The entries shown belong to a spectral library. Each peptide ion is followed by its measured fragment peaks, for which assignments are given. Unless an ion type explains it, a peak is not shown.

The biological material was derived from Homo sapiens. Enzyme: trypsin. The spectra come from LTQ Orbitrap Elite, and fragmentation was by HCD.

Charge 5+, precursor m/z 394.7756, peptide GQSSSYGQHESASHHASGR
136.076  999 = imm Y,
110.072  577 = imm H,
454.209  454 = y13(3+),
264.138  373 = y5(2+),
390.209  360 = y4,
392.517  286 = y11(3+),
186.088  228 = b2,
169.061  206 = b2-NH3,
527.271  187 = y5,
588.269  185 = y11(2+),
508.897  154 = y14(3+)+i,
319.173  142 = y3,
508.565  140 = y14(3+),
519.737  115 = y10(2+),
147.076  105 = internal SS-CO,
267.108  93 = internal HE,
511.233  89 = y10-NH3(2+),
332.666  82 = y6(2+),
537.572  80 = y15(3+),
909.426  73 = y9,
273.118  72 = b3,
510.737  70 = y10-H2O(2+),
175.119  67 = y1,
680.808  65 = y13(2+),
175.071  64 = internal SS,
101.071  55 = imm Q,
249.097  52 = internal HE-H2O,
102.055  50 = imm E,
1038.459  43 = y10,
157.061  42 = internal SS-H2O,
342.141  37 = b4-H2O,
215.115  36 = y2-NH3,
376.182  36 = y7(2+),
354.143  35 = internal HES,
255.111  35 = b3-H2O,
383.169  32 = internal SASH,
751.359  30 = y7
Assignment confidence: 99%

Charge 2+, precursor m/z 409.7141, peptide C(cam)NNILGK
204.135  999 = y2,
129.103  614 = y1-H2O,
317.218  434 = y3,
133.043  402 = a1,
147.113  374 = y1,
389.125  317 = b3,
130.087  292 = y1-NH3,
275.081  229 = b2,
186.124  181 = y2-H2O,
544.345  170 = y5,
658.385  158 = y6,
372.098  154 = b3-NH3,
502.210  137 = b4,
258.054  135 = b2-NH3,
187.107  118 = y2-NH3,
342.177  102 = internal NNI,
430.300  94 = y4
Assignment confidence: 99%

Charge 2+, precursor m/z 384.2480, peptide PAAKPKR
599.399  999 = y5,
400.267  889 = y3,
670.436  874 = y6,
141.102  768 = a2,
169.097  643 = b2,
175.119  561 = y1,
335.721  493 = y6(2+),
240.134  342 = b3,
528.362  265 = y4,
300.204  196 = y5(2+),
200.140  176 = internal AK,
226.155  113 = internal KP,
375.738  64 = prec-NH3(2+),
368.231  62 = b4,
375.242  49 = prec-H2O(2+),
264.684  42 = y4(2+),
653.412  42 = y6-NH3,
582.377  34 = y5-NH3,
271.178  32 = internal AAK,
157.110  22 = y1-H2O
Assignment confidence: 98%